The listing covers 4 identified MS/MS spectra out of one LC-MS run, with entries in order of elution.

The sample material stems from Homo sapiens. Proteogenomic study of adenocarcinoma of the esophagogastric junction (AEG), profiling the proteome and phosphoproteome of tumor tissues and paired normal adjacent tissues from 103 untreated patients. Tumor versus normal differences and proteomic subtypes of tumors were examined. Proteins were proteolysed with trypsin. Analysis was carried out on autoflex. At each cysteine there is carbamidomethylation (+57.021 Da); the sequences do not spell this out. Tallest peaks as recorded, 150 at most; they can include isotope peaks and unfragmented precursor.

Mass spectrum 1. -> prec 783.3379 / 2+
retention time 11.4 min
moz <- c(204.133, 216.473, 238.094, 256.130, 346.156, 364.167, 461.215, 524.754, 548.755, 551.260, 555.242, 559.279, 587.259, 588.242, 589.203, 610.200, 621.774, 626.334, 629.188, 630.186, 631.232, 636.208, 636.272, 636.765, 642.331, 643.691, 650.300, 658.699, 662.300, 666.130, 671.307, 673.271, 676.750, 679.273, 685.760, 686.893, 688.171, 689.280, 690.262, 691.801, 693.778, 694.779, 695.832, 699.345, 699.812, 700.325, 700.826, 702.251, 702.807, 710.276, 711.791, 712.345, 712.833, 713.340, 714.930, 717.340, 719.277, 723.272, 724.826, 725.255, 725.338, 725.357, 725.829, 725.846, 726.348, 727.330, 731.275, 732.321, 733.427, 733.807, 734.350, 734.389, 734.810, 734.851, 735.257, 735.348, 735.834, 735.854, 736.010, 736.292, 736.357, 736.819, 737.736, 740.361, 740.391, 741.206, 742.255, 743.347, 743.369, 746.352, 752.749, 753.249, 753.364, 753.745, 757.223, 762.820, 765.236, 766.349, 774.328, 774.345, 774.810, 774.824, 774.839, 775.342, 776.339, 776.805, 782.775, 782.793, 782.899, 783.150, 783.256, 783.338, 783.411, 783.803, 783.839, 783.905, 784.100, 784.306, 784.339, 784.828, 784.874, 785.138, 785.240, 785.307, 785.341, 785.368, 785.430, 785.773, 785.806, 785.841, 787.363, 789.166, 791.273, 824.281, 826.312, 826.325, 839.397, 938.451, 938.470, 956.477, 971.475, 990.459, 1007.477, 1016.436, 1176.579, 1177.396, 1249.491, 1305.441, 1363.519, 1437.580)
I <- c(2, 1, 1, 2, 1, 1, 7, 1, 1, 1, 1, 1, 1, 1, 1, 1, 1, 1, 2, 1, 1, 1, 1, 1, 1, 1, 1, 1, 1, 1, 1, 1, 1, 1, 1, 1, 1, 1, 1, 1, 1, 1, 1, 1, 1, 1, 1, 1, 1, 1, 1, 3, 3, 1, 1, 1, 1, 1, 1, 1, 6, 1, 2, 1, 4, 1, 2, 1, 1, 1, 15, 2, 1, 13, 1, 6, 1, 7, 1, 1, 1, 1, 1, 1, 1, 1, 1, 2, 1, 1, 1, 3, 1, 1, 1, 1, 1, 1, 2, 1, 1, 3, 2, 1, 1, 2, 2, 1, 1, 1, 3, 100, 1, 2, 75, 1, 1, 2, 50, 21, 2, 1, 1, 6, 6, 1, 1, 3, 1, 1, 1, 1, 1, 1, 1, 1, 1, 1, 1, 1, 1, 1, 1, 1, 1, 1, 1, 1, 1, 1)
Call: PASGPSSRPTS(ph)PCGK (confidence 98%)
Peaks accounted for: 204.133 -> y(2), 364.167 -> y(3), 461.215 -> y(4), 826.312 -> y(7), 734.810 -> y(14)++, 256.130 -> b(3), 740.361 -> b(8), 938.470 -> b(10), 710.276 -> b(14)++, 610.200 -> y(5)-H2O, 971.475 -> y(9)-H3PO4, 650.300 -> y(13)-H3PO4++, 1007.477 -> b(11)-H3PO4, 673.271 -> b(13)-NH3++, 734.350 -> precursor-H3PO4++, 774.328 -> precursor-H2O++, 774.824 -> precursor-NH3++, 783.338 -> precursor++, 734.851 -> precursor-H3PO4++ isotope, 735.348 -> precursor-H3PO4++ 2nd isotope, 735.854 -> precursor-H3PO4++ 3rd isotope, 783.839 -> precursor++ isotope

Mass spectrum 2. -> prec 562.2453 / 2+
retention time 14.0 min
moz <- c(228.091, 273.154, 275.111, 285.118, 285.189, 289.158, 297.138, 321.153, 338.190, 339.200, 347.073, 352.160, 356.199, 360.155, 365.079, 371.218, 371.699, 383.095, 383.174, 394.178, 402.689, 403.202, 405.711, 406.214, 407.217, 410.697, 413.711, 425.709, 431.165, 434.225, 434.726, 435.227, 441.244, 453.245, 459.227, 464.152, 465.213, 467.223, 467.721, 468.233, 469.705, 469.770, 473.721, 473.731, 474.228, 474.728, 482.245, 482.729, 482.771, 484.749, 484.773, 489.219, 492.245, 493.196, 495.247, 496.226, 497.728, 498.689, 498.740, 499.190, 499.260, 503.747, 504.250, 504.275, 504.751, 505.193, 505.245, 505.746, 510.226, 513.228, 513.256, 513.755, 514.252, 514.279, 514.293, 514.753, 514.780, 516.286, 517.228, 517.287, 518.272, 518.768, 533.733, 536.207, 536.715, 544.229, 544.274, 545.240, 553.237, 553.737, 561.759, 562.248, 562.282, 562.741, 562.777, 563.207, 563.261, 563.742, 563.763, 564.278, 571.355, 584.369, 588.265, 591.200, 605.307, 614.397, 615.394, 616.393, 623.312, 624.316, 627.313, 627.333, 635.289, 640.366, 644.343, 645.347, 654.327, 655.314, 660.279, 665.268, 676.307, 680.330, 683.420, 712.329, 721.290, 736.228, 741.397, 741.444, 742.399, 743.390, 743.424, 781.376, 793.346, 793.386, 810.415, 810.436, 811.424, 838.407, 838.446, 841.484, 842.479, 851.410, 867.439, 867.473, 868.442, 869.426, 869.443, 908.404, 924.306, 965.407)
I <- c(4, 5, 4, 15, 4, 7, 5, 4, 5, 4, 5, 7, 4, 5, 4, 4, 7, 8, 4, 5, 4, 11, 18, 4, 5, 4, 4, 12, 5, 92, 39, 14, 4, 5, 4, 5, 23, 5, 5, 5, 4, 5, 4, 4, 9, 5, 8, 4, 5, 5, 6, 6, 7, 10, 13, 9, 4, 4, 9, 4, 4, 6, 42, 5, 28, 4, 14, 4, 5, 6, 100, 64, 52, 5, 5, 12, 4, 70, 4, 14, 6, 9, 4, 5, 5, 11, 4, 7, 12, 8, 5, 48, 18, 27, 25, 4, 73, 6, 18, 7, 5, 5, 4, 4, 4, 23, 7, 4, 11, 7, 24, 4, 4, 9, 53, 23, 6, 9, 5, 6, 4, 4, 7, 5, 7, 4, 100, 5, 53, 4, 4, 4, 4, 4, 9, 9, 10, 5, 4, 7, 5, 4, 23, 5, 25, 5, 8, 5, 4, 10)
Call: GTGS(ph)PQLNNR (confidence 99%)
Peaks accounted for: 289.158 -> y(2), 403.202 -> y(3), 516.286 -> y(4), 644.343 -> y(5), 741.397 -> y(6), 965.407 -> y(8), 533.733 -> y(9)++, 383.095 -> b(4), 721.290 -> b(7), 499.260 -> y(4)-NH3, 627.313 -> y(5)-NH3, 810.415 -> y(7)-H3PO4, 405.711 -> y(7)-H3PO4++, 867.439 -> y(8)-H3PO4, 434.225 -> y(8)-H3PO4++, 484.749 -> y(9)-H3PO4++, 285.118 -> b(4)-H3PO4, 365.079 -> b(4)-H2O, 510.226 -> b(6)-H3PO4, 623.312 -> b(7)-H3PO4, 513.256 -> precursor-H3PO4++, 553.237 -> precursor-H2O++, 562.248 -> precursor++, 339.200 -> int(PQL), 453.245 -> int(PQLN), 406.214 -> y(7)-H3PO4++ isotope, 434.726 -> y(8)-H3PO4++ isotope, 435.227 -> y(8)-H3PO4++ 2nd isotope, 513.755 -> precursor-H3PO4++ isotope, 514.252 -> precursor-H3PO4++ 2nd isotope, 514.753 -> precursor-H3PO4++ 3rd isotope, 517.287 -> y(4) isotope, 553.737 -> precursor-H2O++ isotope, 624.316 -> b(7)-H3PO4 isotope, 645.347 -> y(5) isotope, 742.399 -> y(6) isotope, 868.442 -> y(8)-H3PO4 isotope, 869.443 -> y(8)-H3PO4 2nd isotope

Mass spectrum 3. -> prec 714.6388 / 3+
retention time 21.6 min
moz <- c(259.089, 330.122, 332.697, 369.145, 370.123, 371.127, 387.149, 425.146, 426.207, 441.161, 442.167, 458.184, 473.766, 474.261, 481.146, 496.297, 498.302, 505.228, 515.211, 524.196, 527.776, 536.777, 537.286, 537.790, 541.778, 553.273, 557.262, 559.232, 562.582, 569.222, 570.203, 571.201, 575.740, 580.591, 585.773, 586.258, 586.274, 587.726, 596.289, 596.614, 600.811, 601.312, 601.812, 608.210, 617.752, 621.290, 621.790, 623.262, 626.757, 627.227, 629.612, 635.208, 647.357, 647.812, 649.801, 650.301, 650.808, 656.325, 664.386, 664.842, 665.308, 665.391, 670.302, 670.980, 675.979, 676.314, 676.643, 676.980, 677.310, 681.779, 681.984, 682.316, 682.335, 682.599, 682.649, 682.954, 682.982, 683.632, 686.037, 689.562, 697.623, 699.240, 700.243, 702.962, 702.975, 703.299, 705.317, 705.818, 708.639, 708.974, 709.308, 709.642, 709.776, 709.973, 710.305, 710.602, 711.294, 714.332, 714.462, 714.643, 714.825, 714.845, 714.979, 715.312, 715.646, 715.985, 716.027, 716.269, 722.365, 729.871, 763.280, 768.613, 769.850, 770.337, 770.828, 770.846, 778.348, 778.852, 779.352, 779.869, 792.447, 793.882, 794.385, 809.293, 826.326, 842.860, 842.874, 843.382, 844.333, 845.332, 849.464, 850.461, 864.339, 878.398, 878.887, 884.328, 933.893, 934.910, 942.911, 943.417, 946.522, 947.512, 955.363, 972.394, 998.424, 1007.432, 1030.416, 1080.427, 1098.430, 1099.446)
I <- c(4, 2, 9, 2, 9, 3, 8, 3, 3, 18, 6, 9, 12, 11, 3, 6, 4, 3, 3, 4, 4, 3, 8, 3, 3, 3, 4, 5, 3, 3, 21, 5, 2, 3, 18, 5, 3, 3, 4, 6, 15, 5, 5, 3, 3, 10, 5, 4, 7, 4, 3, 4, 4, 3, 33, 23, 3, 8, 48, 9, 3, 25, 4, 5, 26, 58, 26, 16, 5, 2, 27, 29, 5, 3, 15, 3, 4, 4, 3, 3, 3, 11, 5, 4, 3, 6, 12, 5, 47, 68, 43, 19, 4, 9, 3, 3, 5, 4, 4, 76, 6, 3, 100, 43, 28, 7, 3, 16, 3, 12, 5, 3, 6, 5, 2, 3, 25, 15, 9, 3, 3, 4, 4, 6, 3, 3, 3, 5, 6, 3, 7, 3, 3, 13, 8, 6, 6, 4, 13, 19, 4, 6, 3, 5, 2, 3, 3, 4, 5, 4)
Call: QEEAEEQGAGS(ph)PGQPAHLAR (confidence 99%)
Peaks accounted for: 496.297 -> y(4), 664.386 -> y(6), 332.697 -> y(6)++, 792.447 -> y(7), 849.464 -> y(8), 946.522 -> y(9), 473.766 -> y(9)++, 557.262 -> y(10)++, 585.773 -> y(11)++, 621.290 -> y(12)++, 649.801 -> y(13)++, 778.348 -> y(15)++, 842.874 -> y(16)++, 878.398 -> y(17)++, 942.911 -> y(18)++, 1007.432 -> y(19)++, 387.149 -> b(3), 458.184 -> b(4), 716.269 -> b(6), 844.333 -> b(7), 972.394 -> b(9), 647.357 -> y(6)-NH3, 600.811 -> y(13)-H3PO4++, 664.842 -> y(14)-H3PO4++, 705.317 -> y(14)-NH3++, 793.882 -> y(16)-H3PO4++, 998.424 -> y(19)-H2O++, 370.123 -> b(3)-NH3, 441.161 -> b(4)-NH3, 569.222 -> b(5)-H2O, 570.203 -> b(5)-NH3, 699.240 -> b(6)-NH3, 826.326 -> b(7)-H2O, 884.328 -> b(8)-NH3, 955.363 -> b(9)-NH3, 1098.430 -> b(11)-H3PO4, 681.984 -> precursor-H3PO4+++, 708.639 -> precursor-H2O+++, 708.974 -> precursor-NH3+++, 714.643 -> precursor+++, 259.089 -> int(EE), 371.127 -> b(3)-NH3 isotope, 442.167 -> b(4)-NH3 isotope, 586.274 -> y(11)++ isotope, 601.312 -> y(13)-H3PO4++ isotope, 601.812 -> y(13)-H3PO4++ 2nd isotope, 621.790 -> y(12)++ isotope, 650.301 -> y(13)++ isotope, 650.808 -> y(13)++ 2nd isotope, 665.391 -> y(6) isotope, 682.316 -> precursor-H3PO4+++ isotope, 682.649 -> precursor-H3PO4+++ 2nd isotope, 682.982 -> precursor-H3PO4+++ 3rd isotope, 700.243 -> b(6)-NH3 isotope, 705.818 -> y(14)-NH3++ isotope, 709.308 -> precursor-NH3+++ isotope, 709.642 -> precursor-NH3+++ 2nd isotope, 709.973 -> precursor-NH3+++ 3rd isotope, 714.979 -> precursor+++ isotope, 715.312 -> precursor+++ 2nd isotope, 715.646 -> precursor+++ 3rd isotope, 778.852 -> y(15)++ isotope, 779.352 -> y(15)++ 2nd isotope, 794.385 -> y(16)-H3PO4++ isotope, 843.382 -> y(16)++ isotope, 845.332 -> b(7) isotope, 850.461 -> y(8) isotope, 943.417 -> y(18)++ isotope

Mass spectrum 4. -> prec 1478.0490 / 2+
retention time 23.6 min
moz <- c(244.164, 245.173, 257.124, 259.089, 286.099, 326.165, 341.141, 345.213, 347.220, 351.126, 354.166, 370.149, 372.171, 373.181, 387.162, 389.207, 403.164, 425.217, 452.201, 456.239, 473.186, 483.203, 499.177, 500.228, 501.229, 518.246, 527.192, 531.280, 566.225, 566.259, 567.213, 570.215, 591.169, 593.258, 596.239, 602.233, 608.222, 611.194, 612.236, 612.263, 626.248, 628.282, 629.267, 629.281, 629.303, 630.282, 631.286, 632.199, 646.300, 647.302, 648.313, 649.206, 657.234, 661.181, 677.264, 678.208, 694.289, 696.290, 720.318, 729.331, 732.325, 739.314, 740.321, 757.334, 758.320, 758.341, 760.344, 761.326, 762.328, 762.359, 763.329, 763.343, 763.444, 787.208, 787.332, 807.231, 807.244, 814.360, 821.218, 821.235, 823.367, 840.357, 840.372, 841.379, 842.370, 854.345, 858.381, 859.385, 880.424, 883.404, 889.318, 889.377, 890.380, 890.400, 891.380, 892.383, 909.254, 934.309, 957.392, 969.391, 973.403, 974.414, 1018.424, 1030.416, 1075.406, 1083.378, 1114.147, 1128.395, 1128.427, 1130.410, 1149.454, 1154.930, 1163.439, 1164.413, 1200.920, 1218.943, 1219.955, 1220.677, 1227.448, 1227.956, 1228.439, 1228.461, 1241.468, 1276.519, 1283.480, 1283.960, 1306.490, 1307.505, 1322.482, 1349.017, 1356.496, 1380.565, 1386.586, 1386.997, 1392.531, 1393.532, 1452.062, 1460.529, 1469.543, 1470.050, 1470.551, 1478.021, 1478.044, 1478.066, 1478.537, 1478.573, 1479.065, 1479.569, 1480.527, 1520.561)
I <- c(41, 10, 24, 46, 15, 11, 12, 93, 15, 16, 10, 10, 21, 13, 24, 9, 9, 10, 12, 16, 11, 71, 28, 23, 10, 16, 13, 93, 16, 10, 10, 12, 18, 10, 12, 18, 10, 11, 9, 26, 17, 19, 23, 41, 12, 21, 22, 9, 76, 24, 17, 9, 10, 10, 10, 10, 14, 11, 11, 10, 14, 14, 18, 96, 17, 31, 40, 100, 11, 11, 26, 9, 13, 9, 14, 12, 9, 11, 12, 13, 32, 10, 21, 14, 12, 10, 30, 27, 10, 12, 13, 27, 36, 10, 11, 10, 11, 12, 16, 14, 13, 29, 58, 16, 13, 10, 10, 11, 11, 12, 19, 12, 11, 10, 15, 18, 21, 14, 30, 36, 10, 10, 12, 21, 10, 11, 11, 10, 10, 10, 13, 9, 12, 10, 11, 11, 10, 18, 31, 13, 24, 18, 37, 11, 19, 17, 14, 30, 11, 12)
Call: EELEQQTDGDCEEDEEEENDGETPK picked at isotope +1 (confidence 85%)
Peaks accounted for: 244.164 -> y(2), 345.213 -> y(3), 531.280 -> y(5), 646.300 -> y(6), 760.344 -> y(7), 889.377 -> y(8), 1018.424 -> y(9), 1276.519 -> y(11), 696.290 -> y(12)++, 1520.561 -> y(13), 1163.439 -> y(20)++, 1227.448 -> y(21)++, 259.089 -> b(2), 372.171 -> b(3), 629.281 -> b(5), 757.334 -> b(6), 858.381 -> b(7), 973.403 -> b(8), 1030.416 -> b(9), 456.239 -> y(4)-H2O, 628.282 -> y(6)-H2O, 1154.930 -> y(20)-NH3++, 1218.943 -> y(21)-NH3++, 1283.480 -> y(22)-NH3++, 354.166 -> b(3)-H2O, 483.203 -> b(4)-H2O, 612.263 -> b(5)-NH3, 739.314 -> b(6)-H2O, 740.321 -> b(6)-NH3, 840.372 -> b(7)-H2O, 1128.427 -> b(10)-NH3, 257.124 -> int(QQ), 630.282 -> b(5) isotope, 647.302 -> y(6) isotope, 758.341 -> b(6) isotope, 841.379 -> b(7)-H2O isotope, 859.385 -> b(7) isotope, 890.380 -> y(8) isotope, 891.380 -> y(8) 2nd isotope, 892.383 -> y(8) 3rd isotope, 974.414 -> b(8) isotope, 1227.956 -> y(21)++ isotope, 1228.461 -> y(21)++ 2nd isotope